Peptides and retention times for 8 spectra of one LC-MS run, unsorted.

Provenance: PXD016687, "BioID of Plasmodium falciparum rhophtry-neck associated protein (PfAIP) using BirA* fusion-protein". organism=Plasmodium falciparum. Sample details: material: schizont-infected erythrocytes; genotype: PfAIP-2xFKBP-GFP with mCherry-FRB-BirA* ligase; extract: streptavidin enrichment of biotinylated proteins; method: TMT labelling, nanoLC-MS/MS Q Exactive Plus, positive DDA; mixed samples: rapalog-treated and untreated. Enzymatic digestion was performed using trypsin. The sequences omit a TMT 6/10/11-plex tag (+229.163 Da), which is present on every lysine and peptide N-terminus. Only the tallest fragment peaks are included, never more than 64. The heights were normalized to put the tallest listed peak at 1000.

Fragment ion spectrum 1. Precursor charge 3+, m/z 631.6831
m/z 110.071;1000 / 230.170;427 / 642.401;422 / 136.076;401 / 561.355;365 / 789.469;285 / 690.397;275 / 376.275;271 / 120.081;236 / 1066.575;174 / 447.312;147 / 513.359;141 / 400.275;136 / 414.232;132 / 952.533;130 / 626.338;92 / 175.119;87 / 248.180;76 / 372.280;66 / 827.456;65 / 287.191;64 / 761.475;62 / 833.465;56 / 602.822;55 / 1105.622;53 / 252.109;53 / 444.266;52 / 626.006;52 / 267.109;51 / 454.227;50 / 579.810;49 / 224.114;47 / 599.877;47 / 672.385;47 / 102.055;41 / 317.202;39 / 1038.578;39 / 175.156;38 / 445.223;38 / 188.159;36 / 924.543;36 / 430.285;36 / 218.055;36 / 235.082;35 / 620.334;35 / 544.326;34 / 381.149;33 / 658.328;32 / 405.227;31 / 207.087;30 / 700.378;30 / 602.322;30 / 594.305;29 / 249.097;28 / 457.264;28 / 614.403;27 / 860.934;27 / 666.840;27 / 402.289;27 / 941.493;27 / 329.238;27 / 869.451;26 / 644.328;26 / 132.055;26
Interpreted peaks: y1 +K (376.275) | y2 +A (447.312) | y3 +N (561.355) | y4 +E (690.397) | y5 +H (827.456) | y5++ (414.232) | y6 +N (941.493) | b1 +G (287.191) | b2 +I (400.275) | b3 +I (513.359) | b4 +E (642.401) | b5 +F (789.469) | b6 +Y (952.533) | b7 +N (1066.575) | b8++ +H (602.322) | b9++ +E (666.840) | y2-NH3 (430.285) | y3-NH3 (544.326) | y4-H2O (672.385) | y5-H2O++ (405.227) | b9-NH3++ (658.328) | a2 (372.280) | a4 (614.403) | a5 (761.475) | a6 (924.543) | a7 (1038.578) | p-NH3+++ (626.006) | int(NH-CO) (224.114) | int(HE-H2O) (249.097) | int(NH) (252.109) | int(HE) (267.109) | int(NHE) (381.149) | imm. E (102.055) | imm. H (110.071) | imm. F (120.081) | imm. Y (136.076) | intact tag (230.170) | p-NH3+++ isotope (626.338)
Top candidate: GIIEFYNHENAK
Match confidence: confident, 99%
Lower-ranked matches: none close
RT (min): 70.8

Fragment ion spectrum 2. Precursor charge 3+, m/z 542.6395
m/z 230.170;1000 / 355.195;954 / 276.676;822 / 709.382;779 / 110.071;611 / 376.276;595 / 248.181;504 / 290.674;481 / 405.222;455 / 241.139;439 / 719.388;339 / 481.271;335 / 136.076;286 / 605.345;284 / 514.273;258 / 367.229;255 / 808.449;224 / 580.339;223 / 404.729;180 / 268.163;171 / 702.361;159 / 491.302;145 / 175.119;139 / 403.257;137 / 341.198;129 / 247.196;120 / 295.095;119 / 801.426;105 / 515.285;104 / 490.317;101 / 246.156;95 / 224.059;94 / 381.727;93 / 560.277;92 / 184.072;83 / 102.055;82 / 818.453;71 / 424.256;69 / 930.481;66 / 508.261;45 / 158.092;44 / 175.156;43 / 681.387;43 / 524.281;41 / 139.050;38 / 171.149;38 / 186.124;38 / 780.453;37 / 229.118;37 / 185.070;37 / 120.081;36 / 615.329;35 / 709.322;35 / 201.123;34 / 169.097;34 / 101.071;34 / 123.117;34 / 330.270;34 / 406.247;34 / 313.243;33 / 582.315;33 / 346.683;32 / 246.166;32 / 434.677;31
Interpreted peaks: y1 +K (376.276) | y2 +N(deam) (491.302) | y2++ (246.156) | y3 +N (605.345) | y4 +N (719.388) | y5 +V (818.453) | b1 +H (367.229) | b2 +N (481.271) | b2++ (241.139) | b3 +V (580.339) | b3++ (290.674) | b4 +E (709.382) | b4++ (355.195) | b5 +V (808.449) | b5++ (404.729) | y4-NH3 (702.361) | y5-NH3 (801.426) | b4-NH3++ (346.683) | a4 (681.387) | a5 (780.453) | int(VE-CO) (201.123) | int(VE) (229.118) | imm. E (102.055) | imm. H (110.071) | intact tag (230.170)
Top candidate: HNVEVVNNN(deam)K
Match confidence: fairly confident, 95%
Lower-ranked matches: HNVEVVNN(deam)NK, doubtful, 5%
These differ only in where the modification sits.
RT (min): 26.8

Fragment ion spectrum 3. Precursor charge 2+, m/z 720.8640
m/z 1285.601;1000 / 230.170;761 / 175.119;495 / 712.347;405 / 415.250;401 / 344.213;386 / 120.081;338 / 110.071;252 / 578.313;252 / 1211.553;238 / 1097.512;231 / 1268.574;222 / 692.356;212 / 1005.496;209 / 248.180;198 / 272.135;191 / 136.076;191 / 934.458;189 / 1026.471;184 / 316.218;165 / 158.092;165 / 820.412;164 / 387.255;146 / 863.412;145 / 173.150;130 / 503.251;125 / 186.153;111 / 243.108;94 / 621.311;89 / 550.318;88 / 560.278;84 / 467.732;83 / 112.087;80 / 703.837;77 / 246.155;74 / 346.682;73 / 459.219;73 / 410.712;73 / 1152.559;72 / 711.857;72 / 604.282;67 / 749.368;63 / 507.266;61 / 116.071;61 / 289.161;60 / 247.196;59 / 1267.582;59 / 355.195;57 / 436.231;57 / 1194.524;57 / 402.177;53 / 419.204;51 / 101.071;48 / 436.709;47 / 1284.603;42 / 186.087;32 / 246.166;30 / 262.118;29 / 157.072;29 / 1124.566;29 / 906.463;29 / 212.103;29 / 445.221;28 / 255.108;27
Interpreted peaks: y1 +R (175.119) | y2 +N (289.161) | y3 +F (436.231) | y4 +A (507.266) | y5 +N (621.311) | y6 +Q (749.368) | y7 +N (863.412) | y8 +Y (1026.471) | y9 +A (1097.512) | b1 +N (344.213) | b2 +A (415.250) | b3 +Y (578.313) | b4 +N (692.356) | b5 +Q (820.412) | b6 +N (934.458) | b7 +A (1005.496) | b8 +F (1152.559) | y1-NH3 (158.092) | y2-NH3 (272.135) | y3-NH3 (419.204) | y5-NH3 (604.282) | a1 (316.218) | a2 (387.255) | a3 (550.318) | a6 (906.463) | a8 (1124.566) | p-H2O++ (711.857) | p-NH3++ (712.347) | int(NA) (186.087) | int(NQ) (243.108) | int(FN) (262.118) | imm. Q (101.071) | imm. R-NH3 (112.087) | imm. F (120.081) | imm. Y (136.076) | intact tag (230.170)
Top candidate: NAYNQNAFNR
Match confidence: confident, 99%
Lower-ranked matches: none close
RT (min): 30.3

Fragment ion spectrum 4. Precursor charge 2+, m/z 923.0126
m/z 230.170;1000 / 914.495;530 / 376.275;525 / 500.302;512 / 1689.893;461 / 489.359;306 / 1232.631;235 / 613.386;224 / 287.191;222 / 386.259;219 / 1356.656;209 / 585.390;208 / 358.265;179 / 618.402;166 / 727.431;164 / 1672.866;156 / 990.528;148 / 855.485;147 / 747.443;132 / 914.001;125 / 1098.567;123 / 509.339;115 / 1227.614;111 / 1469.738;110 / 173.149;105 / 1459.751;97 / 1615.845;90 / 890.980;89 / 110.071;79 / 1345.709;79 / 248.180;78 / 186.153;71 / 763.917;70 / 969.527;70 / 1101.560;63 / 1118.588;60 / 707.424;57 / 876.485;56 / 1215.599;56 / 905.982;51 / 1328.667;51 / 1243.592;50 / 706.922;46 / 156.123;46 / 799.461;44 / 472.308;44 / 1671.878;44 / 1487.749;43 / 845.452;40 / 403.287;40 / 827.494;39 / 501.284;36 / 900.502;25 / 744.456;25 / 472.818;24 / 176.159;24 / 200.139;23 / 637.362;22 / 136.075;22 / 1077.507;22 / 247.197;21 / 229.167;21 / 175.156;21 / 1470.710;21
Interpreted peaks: y1 +K (376.275) | y2 +L (489.359) | y3 +E (618.402) | y4 +E (747.443) | y5 +E (876.485) | y6 +N (990.528) | y7 +Q (1118.588) | y8 +N (1232.631) | y9 +I (1345.709) | y10 +N (1459.751) | b1 +G (287.191) | b2 +V (386.259) | b3 +N (500.302) | b4 +I (613.386) | b5 +N (727.431) | b6 +Q (855.485) | b7 +N (969.527) | b8 +E (1098.567) | b9 +E (1227.614) | b10 +E (1356.656) | b11 +L (1469.738) | y7-NH3 (1101.560) | y8-NH3 (1215.599) | a2 (358.265) | a3 (472.308) | a4 (585.390) | a6 (827.494) | a10 (1328.667) | p-H2O++ (914.001) | p-NH3++ (914.495) | intact tag (230.170)
Top candidate: GVNINQNEEELK
Match confidence: confident, 99%
Lower-ranked matches: none close
RT (min): 57.3

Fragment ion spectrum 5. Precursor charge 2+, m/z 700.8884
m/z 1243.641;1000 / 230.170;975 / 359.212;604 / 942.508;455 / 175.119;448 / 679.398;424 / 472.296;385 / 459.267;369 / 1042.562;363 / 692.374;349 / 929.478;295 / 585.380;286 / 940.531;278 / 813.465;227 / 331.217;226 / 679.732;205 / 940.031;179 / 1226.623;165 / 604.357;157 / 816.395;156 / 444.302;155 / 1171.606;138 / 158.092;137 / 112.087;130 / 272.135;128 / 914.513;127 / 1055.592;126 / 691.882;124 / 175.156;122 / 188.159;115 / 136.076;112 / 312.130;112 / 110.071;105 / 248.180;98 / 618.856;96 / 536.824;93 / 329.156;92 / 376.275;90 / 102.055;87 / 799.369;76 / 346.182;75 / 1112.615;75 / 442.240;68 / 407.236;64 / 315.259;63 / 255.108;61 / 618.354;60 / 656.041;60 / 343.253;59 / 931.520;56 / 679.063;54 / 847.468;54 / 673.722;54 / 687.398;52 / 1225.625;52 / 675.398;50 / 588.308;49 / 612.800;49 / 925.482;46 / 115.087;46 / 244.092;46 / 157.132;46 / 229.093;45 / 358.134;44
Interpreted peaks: y1 +R (175.119) | y3 +GN (346.182) | y4 +L (459.267) | y5 +E (588.308) | y7 +NN (816.395) | y8 +L (929.478) | y9 +I (1042.562) | b1 +E (359.212) | b2 +I (472.296) | b3 +L (585.380) | b5 +NN (813.465) | b6 +E (942.508) | b7 +L (1055.592) | b8 +G (1112.615) | y1-NH3 (158.092) | y2-NH3 (272.135) | y3-NH3 (329.156) | y4-NH3 (442.240) | y7-NH3 (799.369) | b6-NH3 (925.482) | a1 (331.217) | a2 (444.302) | a6 (914.513) | p-H2O++ (691.882) | p-NH3++ (692.374) | int(NN) (229.093) | int(NE) (244.092) | int(NNE) (358.134) | imm. E (102.055) | imm. R-NH3 (112.087) | intact tag (230.170)
Top candidate: EILNNELGNR
Match confidence: confident, 99%
Lower-ranked matches: none close
RT (min): 56.2

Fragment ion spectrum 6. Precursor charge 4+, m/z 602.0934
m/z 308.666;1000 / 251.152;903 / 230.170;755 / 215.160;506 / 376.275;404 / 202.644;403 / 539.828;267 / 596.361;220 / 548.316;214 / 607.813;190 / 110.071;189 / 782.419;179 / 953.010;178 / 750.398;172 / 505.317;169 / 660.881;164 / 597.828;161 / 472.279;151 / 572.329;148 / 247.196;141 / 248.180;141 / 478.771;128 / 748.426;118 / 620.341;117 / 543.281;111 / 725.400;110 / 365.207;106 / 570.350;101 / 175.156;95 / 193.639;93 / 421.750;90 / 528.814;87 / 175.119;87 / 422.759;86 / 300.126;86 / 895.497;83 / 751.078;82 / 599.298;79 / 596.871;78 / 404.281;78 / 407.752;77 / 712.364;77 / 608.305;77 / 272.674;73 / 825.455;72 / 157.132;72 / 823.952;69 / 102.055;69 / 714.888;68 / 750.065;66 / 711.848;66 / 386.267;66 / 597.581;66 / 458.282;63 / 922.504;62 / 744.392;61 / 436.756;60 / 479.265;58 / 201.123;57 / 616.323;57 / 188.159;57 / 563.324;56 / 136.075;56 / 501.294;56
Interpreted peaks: y1 +K (376.275) | y2 +E (505.317) | y3 +D (620.341) | y5++ +TK (539.828) | b1 +R (386.267) | b1++ (193.639) | b2 +N(deam) (501.294) | b2++ (251.152) | b3 +D (616.323) | b3++ (308.666) | b4++ +I (365.207) | b5++ +L (421.750) | b6++ +N (478.771) | b8++ +EE (607.813) | b3-NH3 (599.298) | p-NH3++++ (597.828) | imm. E (102.055) | intact tag (230.170)
Top candidate: RN(deam)DILNEEITKDEK
Match confidence: confident, 99%
Lower-ranked matches: none close
RT (min): 62.6

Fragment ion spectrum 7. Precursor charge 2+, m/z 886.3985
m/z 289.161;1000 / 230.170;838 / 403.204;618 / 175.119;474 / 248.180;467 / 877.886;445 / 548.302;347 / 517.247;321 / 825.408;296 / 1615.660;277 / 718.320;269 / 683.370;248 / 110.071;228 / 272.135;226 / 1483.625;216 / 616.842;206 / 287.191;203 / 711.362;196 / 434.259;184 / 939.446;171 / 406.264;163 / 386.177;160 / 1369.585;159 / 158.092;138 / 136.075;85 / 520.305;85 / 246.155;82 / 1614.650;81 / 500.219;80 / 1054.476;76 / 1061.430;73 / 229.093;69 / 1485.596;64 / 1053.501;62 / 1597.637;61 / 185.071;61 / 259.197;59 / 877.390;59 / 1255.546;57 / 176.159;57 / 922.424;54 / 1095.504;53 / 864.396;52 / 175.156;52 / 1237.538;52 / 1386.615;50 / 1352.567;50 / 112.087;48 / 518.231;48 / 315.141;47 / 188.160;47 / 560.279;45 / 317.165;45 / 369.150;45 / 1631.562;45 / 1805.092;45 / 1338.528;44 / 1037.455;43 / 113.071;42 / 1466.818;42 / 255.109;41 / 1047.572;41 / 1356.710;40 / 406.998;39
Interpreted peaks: y1 +R (175.119) | y2 +N (289.161) | y3 +N (403.204) | y4 +N (517.247) | y6 +SN (718.320) | y9 +NNN(deam) (1061.430) | y11 +NY (1338.528) | y12 +F (1485.596) | b1 +G (287.191) | b2 +F (434.259) | b3 +N (548.302) | b4 +Y (711.362) | b5 +N (825.408) | b6 +N (939.446) | b7 +N(deam) (1054.476) | b9 +SN (1255.546) | b10 +N (1369.585) | b11 +N (1483.625) | y1-NH3 (158.092) | y2-NH3 (272.135) | y3-NH3 (386.177) | y4-NH3 (500.219) | b6-NH3 (922.424) | b7-NH3 (1037.455) | b9-H2O (1237.538) | b10-NH3 (1352.567) | a1 (259.197) | a2 (406.264) | a3 (520.305) | a4 (683.370) | p-H2O++ (877.390) | p-NH3++ (877.886) | int(NN) (229.093) | imm. R-NH3 (112.087) | imm. Y (136.075) | intact tag (230.170)
Top candidate: GFNYNNN(deam)SNNNNR
Match confidence: fairly confident, 95%
Lower-ranked matches: none close
RT (min): 28.8

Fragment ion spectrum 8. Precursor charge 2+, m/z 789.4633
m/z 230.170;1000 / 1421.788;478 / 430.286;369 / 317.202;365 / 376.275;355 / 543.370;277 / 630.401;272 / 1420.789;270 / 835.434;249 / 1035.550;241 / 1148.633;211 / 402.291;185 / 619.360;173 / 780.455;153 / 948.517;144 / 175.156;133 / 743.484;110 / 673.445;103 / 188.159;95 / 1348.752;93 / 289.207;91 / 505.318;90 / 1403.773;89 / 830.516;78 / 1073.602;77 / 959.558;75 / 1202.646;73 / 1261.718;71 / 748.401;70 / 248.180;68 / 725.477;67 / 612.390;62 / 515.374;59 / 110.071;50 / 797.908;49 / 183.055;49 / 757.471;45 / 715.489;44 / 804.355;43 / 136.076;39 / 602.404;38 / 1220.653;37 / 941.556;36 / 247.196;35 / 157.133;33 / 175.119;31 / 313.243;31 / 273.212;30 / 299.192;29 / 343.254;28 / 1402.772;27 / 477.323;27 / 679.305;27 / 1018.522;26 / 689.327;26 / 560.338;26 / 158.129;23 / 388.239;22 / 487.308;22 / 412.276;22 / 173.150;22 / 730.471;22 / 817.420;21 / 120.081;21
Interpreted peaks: y1 +K (376.275) | y2 +E (505.318) | y3 +N (619.360) | y4 +E (748.401) | y5 +S (835.434) | y6 +L (948.517) | y7 +S (1035.550) | y8 +L (1148.633) | y9 +I (1261.718) | b1 +S (317.202) | b2 +I (430.286) | b3 +L (543.370) | b4 +S (630.401) | b5 +L (743.484) | b6 +S (830.516) | b7 +E (959.558) | b8 +N (1073.602) | b9 +E (1202.646) | y2-H2O (487.308) | y5-H2O (817.420) | y7-NH3 (1018.522) | b2-H2O (412.276) | b4-H2O (612.390) | b5-H2O (725.477) | b7-H2O (941.556) | a1 (289.207) | a2 (402.291) | a3 (515.374) | a4 (602.404) | a5 (715.489) | p-H2O++ (780.455) | intact tag (230.170)
Top candidate: SILSLSENEK
Match confidence: confident, 99%
Lower-ranked matches: none close
RT (min): 76.9